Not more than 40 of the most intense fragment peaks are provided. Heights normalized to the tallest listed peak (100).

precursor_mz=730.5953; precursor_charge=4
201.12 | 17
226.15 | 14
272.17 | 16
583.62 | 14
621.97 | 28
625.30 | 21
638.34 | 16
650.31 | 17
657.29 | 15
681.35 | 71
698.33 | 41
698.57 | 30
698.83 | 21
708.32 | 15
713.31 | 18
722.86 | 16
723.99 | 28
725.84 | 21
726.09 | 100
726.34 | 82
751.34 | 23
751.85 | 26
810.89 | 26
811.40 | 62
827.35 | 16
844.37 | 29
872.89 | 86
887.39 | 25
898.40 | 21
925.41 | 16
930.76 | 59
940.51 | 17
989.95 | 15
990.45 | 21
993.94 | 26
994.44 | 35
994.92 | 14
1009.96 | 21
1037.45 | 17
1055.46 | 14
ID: KPEDNENLDDKDDDTTRVDESLNIK as its M+1 isotope
Probability correct: 0.90
Molecular formula: C118H192N34O52; Calculated mass: 2917.3425 Da; Explained intensity: 41%; Bonds covered: 9 of 24; Observed mass: 2918.352 Da (M+1 peak); Order not fixed by the main ion series: E3-E6, T15-K25
Matched peaks: 226.15 -> b2, 583.62 -> y15+++, 621.97 -> y16+++, 638.34 -> y11++, 713.31 -> b6, 725.84 -> parent-H2O++++, 726.09 -> parent-NH3++++, 726.34 -> parent-NH3++++ M+1, 810.89 -> y14++, 827.35 -> b7, 898.40 -> y23+++, 930.76 -> y24+++, 989.95 -> y17++, 990.45 -> y17++ M+1, 1037.45 -> b9-H2O, 1055.46 -> b9

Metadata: The sample originates from Homo sapiens. Sample conditions: strain: U2OS; treatment: untreated; time: 0 h; extract: His10-SUMO-2 conjugate purification (denaturing). The proteins were cleaved with trypsin. Fragmentation was carried out by HCD.